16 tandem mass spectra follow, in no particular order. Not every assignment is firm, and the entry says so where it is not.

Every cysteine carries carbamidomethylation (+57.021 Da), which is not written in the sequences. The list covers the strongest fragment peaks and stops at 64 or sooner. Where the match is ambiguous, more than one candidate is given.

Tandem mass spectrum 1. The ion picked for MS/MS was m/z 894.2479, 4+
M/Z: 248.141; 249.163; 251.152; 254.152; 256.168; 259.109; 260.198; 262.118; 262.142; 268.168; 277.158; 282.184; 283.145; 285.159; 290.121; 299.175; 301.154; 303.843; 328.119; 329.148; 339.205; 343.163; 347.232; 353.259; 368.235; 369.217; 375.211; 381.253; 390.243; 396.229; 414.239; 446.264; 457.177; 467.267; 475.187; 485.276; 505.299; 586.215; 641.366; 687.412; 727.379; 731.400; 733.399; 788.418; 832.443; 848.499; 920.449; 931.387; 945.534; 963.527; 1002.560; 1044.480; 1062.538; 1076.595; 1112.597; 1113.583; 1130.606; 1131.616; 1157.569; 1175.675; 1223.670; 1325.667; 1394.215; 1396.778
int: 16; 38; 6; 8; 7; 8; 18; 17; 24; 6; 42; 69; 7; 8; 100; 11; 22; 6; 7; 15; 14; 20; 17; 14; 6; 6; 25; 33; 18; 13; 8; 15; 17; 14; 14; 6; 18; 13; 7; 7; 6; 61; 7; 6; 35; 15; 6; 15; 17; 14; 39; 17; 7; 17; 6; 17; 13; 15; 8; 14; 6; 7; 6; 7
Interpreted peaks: none
What it could be: unassigned
Observed mass: 3572.962 Da

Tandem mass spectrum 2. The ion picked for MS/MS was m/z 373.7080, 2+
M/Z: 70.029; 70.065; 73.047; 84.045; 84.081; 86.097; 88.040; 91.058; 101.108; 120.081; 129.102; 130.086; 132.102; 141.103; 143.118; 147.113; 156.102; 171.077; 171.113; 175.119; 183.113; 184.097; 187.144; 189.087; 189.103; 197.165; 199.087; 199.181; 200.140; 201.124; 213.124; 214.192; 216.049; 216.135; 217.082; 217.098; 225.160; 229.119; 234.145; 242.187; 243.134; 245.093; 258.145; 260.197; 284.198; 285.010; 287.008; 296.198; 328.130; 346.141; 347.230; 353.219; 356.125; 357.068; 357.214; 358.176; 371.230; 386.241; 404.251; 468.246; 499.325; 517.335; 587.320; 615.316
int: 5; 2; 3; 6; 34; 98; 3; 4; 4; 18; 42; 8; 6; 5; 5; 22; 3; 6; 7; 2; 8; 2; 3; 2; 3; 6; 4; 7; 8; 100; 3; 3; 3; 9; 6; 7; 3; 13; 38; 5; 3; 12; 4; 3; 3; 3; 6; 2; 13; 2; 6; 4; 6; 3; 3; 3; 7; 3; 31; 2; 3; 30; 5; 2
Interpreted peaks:
- 84.081: immonium K-NH3
- 86.097: immonium L/I
- 101.108: immonium K
- 129.102: y1-H2O
- 130.086: y1-NH3
- 147.113: y1
- 183.113: b2-H2O
- 201.124: b2
- 258.145: b3
- 284.198: int(IGI)
- 353.219: b4-H2O
- 358.176: y3-H2O
- 371.230: b4
- 468.246: b5-NH3
What it could be:
#1 SIGINN(+0.98)K (confidence 50%)
#2 SIGIN(+0.98)NK (confidence 35%)
Observed mass: 745.401 Da

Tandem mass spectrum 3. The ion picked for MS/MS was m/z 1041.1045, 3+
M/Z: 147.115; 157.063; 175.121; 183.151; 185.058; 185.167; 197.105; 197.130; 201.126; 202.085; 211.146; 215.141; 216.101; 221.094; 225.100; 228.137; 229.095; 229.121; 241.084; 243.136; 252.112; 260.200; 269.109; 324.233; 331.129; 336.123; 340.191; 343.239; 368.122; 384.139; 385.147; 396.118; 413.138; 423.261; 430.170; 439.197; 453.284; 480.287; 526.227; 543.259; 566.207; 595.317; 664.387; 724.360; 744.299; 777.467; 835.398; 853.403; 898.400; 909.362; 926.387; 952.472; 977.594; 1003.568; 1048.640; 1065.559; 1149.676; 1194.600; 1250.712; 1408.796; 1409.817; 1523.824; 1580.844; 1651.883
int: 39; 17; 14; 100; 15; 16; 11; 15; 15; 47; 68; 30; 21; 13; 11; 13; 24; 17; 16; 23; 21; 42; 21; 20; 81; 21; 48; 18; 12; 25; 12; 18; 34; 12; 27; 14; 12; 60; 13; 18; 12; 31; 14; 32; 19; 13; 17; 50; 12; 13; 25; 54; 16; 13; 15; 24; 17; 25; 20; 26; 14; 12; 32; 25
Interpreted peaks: none
What it could be: no confident match
Observed mass: 3120.292 Da

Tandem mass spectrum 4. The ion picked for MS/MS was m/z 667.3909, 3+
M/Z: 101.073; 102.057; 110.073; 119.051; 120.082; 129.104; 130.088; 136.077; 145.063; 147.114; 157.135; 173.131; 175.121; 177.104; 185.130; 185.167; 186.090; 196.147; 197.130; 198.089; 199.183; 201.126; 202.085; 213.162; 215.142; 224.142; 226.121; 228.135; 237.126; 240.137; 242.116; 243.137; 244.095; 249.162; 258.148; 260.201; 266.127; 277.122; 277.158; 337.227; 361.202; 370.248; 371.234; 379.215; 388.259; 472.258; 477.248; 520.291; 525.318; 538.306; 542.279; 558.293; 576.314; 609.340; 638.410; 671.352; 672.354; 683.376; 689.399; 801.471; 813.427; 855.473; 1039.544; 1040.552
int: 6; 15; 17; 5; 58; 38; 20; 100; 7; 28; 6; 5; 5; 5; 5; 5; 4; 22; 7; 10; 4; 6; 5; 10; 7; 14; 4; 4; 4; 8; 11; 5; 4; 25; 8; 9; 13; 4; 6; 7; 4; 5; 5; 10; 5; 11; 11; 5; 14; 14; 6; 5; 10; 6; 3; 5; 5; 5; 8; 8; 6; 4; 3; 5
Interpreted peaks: none
What it could be: no peptide assigned
Observed mass: 1999.151 Da

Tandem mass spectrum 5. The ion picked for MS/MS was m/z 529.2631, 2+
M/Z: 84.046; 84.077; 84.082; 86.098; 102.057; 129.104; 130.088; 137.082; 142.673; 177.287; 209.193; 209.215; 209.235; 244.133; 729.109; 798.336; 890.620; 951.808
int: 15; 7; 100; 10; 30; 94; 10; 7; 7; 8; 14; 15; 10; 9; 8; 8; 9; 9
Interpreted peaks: none
What it could be: no reliable match
Observed mass: 1056.512 Da

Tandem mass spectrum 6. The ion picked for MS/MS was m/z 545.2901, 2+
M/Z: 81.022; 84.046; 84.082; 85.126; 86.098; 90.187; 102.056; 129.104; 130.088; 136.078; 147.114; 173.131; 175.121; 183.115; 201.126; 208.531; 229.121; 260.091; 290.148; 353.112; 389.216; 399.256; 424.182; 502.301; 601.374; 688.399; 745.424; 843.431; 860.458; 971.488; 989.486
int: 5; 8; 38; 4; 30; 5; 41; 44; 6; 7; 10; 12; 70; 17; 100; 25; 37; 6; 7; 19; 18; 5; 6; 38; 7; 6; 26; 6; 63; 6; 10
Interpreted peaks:
- 84.046: immonium E-H2O
- 86.098: immonium L/I
- 102.056: immonium E
- 175.121: y1
- 201.126: a2
- 229.121: b2
- 260.091: int(N(+0.98)GS)
- 290.148: y2
- 389.216: y3
- 399.256: int(SVIV)
- 502.301: y4
- 601.374: y5
- 688.399: y6
- 745.424: y7
- 843.431: y8-NH3
- 860.458: y8
- 971.488: y9-H2O
- 989.486: y9
What it could be:
#1 VEN(+0.98)GSVIVDR at M+1 (confidence 99%)
Bond coverage: 9 of 9; Observed mass: 1088.566 Da (M+1 peak); Order taken from the database: none

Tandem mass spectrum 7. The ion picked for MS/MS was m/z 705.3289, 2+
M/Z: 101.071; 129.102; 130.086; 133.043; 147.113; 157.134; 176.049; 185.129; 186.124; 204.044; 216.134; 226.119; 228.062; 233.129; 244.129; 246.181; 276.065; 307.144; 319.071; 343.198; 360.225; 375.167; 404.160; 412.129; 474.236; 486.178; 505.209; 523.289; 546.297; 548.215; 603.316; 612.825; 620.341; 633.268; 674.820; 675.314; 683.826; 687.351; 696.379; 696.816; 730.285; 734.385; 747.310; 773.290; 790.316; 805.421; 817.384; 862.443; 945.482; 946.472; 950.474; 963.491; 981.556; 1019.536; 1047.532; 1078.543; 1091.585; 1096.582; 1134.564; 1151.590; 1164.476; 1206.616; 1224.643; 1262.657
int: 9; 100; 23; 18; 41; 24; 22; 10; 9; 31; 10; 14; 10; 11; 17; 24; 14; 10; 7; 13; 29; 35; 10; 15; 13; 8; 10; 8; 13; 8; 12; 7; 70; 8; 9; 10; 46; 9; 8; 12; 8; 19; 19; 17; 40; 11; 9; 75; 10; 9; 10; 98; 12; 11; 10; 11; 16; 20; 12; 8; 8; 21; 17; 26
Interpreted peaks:
- 129.102: y1-H2O
- 130.086: y1-NH3
- 133.043: immonium C(cam)
- 147.113: y1
- 246.181: y2
- 343.198: y3-NH3
- 360.225: y3
- 375.167: int(NPY)
- 474.236: int(PYNV)
- 523.289: y4
- 546.297: y10 2+
- 603.316: y5-NH3
- 620.341: y5
- 734.385: y6
- 805.421: y7
- 862.443: y8
- 945.482: y9-H2O
- 946.472: y9-NH3
- 963.491: y9
- 1091.585: y10
- 1206.616: y11
What it could be:
#1 (+42.01)-CDKTGANPYNVK at M+1 (confidence 99%)
Bond coverage: 11 of 11; Observed mass: 1408.643 Da (M+1 peak); Order taken from the database: none

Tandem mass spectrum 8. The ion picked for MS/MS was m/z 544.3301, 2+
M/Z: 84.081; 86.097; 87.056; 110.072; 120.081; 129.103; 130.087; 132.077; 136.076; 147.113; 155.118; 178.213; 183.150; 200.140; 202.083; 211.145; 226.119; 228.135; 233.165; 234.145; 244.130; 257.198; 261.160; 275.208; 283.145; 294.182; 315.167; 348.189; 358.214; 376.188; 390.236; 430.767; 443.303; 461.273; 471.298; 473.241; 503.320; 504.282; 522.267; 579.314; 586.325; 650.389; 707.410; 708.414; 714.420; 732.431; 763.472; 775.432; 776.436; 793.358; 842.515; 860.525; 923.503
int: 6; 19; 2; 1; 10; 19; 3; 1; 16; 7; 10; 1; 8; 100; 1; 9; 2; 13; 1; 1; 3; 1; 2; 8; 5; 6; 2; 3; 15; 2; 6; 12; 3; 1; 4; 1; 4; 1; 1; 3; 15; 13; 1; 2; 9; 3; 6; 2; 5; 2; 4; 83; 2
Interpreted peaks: none
What it could be: unidentified
Observed mass: 1086.646 Da

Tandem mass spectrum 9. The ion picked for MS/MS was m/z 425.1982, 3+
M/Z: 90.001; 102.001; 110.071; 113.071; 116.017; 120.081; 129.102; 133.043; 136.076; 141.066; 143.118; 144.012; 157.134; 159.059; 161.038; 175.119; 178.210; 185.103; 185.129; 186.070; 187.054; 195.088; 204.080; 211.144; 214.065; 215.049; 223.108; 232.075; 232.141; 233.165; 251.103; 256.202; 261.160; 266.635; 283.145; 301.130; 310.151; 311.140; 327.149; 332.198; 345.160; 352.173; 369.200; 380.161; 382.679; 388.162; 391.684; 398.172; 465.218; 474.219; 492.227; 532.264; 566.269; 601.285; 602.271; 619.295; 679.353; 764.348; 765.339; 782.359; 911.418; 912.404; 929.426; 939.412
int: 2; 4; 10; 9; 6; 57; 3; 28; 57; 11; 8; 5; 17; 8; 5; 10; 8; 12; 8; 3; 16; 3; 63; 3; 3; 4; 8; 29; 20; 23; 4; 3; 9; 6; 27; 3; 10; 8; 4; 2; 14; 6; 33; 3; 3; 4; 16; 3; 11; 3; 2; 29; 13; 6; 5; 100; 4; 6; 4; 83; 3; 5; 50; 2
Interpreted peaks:
- 110.071: immonium H
- 120.081: immonium F
- 133.043: a1
- 136.076: immonium Y
- 157.134: int(AI-CO)
- 175.119: y1
- 185.103: y3 2+
- 185.129: int(AI)
- 195.088: int(HG)
- 204.080: a2
- 214.065: b2-H2O
- 223.108: int(YS-CO)
- 232.075: b2
- 232.141: y2
- 233.165: int(IF-CO)
- 251.103: int(YS)
- 261.160: int(IF)
- 266.635: y4 2+
- 283.145: int(FY-CO)
- 301.130: int(YH)
- 310.151: y5 2+
- 311.140: int(FY)
- 327.149: b3-H2O
- 332.198: int(AIF)
- 345.160: b3
- 352.173: y3-NH3
- 369.200: y3
- 380.161: int(FYS-H2O)
- 382.679: y6-H2O 2+
- 388.162: int(SYH)
- 391.684: y6 2+
- 398.172: int(FYS)
- 465.218: y7 2+
- 474.219: b4-H2O
- 492.227: b4
- 532.264: y4
- 601.285: y5-H2O
- 602.271: y5-NH3
- 619.295: y5
- 764.348: y6-H2O
- 765.339: y6-NH3
- 782.359: y6
- 911.418: y7-H2O
- 912.404: y7-NH3
- 929.426: y7
What it could be:
#1 CAIFYSYHGR (confidence 99%)
Bond coverage: 8 of 9; Observed mass: 1272.573 Da; Order taken from the database: C1-A2

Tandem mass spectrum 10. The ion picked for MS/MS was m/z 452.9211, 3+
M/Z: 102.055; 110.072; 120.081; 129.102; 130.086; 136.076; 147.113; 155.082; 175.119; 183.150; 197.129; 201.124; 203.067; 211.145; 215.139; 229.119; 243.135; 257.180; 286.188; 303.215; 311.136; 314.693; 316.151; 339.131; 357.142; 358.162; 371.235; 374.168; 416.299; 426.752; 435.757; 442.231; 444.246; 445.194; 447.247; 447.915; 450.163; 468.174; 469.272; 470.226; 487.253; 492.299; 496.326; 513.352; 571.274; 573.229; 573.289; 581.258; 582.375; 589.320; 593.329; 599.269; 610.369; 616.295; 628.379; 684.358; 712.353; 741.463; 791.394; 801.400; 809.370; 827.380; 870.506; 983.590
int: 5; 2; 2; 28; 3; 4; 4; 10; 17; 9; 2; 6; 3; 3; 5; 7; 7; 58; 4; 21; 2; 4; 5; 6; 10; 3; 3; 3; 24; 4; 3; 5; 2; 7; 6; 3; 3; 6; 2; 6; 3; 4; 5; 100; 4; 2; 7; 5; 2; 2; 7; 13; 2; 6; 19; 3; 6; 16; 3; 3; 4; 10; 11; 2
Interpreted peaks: none
What it could be: not identified
Observed mass: 1355.741 Da

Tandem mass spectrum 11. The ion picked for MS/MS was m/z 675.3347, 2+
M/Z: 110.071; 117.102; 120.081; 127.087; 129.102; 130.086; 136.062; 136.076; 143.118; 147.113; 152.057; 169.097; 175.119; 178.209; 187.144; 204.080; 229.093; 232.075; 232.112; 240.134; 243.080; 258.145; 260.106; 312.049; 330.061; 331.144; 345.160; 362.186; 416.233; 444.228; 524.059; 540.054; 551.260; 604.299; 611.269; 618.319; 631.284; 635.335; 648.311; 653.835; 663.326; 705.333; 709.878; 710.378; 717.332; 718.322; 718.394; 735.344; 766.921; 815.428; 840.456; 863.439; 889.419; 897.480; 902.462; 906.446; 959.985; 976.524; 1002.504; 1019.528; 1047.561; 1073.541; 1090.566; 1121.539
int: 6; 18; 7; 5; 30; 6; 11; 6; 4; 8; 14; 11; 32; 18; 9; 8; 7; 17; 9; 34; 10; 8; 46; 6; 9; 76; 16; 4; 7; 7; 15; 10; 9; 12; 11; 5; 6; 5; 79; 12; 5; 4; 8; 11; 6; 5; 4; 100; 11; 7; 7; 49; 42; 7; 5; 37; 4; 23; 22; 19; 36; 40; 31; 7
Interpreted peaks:
- 120.081: immonium F
- 175.119: y1
- 345.160: a3
- 551.260: y5
- 604.299: y11 2+
- 631.284: y6-NH3
- 648.311: y6
- 717.332: y7-H2O
- 718.322: y7-NH3
- 735.344: y7
- 863.439: y8
- 976.524: y9
- 1002.504: b9
- 1047.561: y10
What it could be:
#1 (+42.01)-VCAIKSPGFGDR at M+1 (confidence 90%)
Bond coverage: 9 of 11; Observed mass: 1348.655 Da (M+1 peak); Order taken from the database: G8-F9, G10-D11

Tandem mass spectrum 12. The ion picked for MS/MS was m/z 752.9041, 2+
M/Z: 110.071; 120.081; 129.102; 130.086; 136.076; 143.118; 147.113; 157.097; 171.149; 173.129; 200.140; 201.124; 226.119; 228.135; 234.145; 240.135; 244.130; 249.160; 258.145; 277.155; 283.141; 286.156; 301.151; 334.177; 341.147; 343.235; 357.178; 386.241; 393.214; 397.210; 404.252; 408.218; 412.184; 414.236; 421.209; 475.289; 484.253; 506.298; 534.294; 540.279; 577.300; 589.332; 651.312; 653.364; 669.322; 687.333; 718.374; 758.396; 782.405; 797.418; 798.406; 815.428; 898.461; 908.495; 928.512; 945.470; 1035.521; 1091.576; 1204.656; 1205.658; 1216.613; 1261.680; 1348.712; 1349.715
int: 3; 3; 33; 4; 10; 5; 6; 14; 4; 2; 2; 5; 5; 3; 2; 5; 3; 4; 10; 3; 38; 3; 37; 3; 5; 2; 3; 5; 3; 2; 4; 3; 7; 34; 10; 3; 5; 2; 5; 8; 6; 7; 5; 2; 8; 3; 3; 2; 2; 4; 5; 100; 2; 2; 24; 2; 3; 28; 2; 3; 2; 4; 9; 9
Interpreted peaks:
- 129.102: y1-H2O
- 130.086: y1-NH3
- 136.076: immonium Y
- 147.113: y1
- 200.140: int(AK)
- 249.160: int(LY-CO)
- 258.145: y2-H2O
- 277.155: int(LY)
- 334.177: int(GLY)
- 341.147: int(PEN)
- 386.241: y3-H2O
- 404.252: y3
- 408.218: y7 2+
- 412.184: int(PENA)
- 421.209: int(SGLY)
- 475.289: y4
- 540.279: int(PENAK)
- 589.332: y5
- 669.322: int(PENAKE)
- 718.374: y6
- 797.418: y7-H2O
- 798.406: y7-NH3
- 815.428: y7
- 928.512: y8
- 1091.576: y9
- 1204.656: y10
- 1205.658: y10 iso1
- 1261.680: y11
- 1348.712: y12
- 1349.715: y12 iso1
What it could be:
#1 (+42.01)-ISGLYIPENAKEK at M+1 (confidence 90%)
Bond coverage: 11 of 12; Observed mass: 1503.794 Da (M+1 peak); Order taken from the database: K11-E12

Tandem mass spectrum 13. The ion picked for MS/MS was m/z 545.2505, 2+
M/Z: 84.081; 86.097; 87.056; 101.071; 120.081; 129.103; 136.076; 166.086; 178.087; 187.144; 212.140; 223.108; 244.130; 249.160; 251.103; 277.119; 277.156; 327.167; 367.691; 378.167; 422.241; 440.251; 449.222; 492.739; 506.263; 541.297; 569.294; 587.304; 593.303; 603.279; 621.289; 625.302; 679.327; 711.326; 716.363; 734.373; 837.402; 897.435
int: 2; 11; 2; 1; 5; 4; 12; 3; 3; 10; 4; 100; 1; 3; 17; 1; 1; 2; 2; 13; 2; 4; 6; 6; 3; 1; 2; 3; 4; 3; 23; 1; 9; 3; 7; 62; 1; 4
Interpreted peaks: none
What it could be: no confident match
Observed mass: 1088.486 Da

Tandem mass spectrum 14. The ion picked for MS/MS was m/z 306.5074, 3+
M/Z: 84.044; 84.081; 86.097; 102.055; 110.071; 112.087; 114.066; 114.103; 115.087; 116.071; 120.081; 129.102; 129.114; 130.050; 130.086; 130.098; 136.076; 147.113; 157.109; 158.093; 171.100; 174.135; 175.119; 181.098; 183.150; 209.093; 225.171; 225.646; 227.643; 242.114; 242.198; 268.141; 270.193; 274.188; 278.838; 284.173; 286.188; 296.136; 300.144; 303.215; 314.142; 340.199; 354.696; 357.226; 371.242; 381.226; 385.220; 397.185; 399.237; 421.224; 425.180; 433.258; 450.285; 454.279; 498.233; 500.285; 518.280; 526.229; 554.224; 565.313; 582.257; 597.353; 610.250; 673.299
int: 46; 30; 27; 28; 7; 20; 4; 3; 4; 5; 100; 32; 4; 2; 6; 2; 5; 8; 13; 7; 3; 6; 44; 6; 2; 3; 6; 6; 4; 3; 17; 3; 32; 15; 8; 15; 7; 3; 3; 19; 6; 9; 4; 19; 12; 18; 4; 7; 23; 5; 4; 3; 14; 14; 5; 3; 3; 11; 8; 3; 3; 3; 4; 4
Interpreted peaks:
- 84.044: immonium E-H2O
- 86.097: immonium L/I
- 102.055: immonium E
- 112.087: immonium R-NH3
- 129.114: a1
- 157.109: y1-H2O
- 158.093: y1-NH3
- 175.119: y1
- 242.198: a2
- 270.193: b2
- 274.188: y2
- 357.226: y3-CH4SO
- 371.242: a3
- 381.226: b3-H2O
- 399.237: b3
- 421.224: y3
- 454.279: y4-CH4SO
- 518.280: y4
What it could be:
#1 RIEPM(+15.99)VR at M+1 (confidence 99%)
Bond coverage: 5 of 6; Observed mass: 916.500 Da (M+1 peak); Order taken from the database: R1-I2

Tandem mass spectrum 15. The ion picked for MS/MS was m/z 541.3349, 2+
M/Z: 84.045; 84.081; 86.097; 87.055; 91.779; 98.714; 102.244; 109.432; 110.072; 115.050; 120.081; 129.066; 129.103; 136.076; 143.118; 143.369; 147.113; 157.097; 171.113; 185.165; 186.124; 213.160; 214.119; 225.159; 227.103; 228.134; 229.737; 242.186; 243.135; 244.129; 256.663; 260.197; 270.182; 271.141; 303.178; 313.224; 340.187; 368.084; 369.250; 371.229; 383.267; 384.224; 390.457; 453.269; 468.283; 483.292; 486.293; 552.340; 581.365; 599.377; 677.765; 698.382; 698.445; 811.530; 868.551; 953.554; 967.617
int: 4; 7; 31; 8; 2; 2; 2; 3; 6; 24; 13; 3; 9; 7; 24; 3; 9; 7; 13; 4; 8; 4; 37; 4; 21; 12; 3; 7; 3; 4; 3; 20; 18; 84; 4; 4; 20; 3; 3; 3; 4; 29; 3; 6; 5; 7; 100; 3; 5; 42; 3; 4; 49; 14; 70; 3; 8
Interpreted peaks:
- 84.045: immonium E-H2O
- 84.081: immonium K-NH3
- 86.097: immonium L/I
- 129.103: y1-H2O
- 143.118: int(GL-CO)
- 147.113: y1
- 157.097: int(VG)
- 171.113: int(GL)
- 185.165: int(LV-CO)
- 213.160: int(LV)
- 227.103: int(PE)
- 242.186: y2-H2O
- 243.135: int(EL)
- 260.197: y2
- 270.182: int(VGL)
- 340.187: int(LPE)
- 369.250: int(VGLV)
- 371.229: y3-H2O
- 383.267: int(GLVL)
- 453.269: int(LPEL)
- 468.283: y4-H2O
- 486.293: y4
- 581.365: y5-H2O
- 599.377: y5
- 698.445: y6
- 811.530: y7
- 868.551: y8
- 967.617: y9
What it could be:
#1 (+42.01)-AVGLVLPELK at M+1 (confidence 90%)
Bond coverage: 8 of 9; Observed mass: 1080.655 Da (M+1 peak); Order taken from the database: P7-E8

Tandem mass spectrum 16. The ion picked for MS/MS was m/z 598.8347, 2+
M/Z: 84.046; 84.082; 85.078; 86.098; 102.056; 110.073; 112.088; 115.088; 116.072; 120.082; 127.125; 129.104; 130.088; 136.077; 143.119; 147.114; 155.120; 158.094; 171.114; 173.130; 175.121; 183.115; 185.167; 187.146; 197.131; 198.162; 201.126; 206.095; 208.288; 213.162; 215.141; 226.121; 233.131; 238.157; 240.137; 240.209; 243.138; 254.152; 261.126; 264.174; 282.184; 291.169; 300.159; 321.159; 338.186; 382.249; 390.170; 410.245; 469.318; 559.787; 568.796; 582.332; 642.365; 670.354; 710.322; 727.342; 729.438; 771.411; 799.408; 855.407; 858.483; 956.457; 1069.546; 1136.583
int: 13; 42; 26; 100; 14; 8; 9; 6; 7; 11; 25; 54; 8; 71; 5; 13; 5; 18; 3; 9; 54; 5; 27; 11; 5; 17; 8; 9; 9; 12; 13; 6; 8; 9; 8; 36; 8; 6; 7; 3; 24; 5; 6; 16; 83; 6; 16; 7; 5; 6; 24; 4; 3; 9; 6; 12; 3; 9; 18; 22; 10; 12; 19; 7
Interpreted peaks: none
What it could be: no peptide assigned
Observed mass: 1195.655 Da

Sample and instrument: Species sampled: Borreliella burgdorferi. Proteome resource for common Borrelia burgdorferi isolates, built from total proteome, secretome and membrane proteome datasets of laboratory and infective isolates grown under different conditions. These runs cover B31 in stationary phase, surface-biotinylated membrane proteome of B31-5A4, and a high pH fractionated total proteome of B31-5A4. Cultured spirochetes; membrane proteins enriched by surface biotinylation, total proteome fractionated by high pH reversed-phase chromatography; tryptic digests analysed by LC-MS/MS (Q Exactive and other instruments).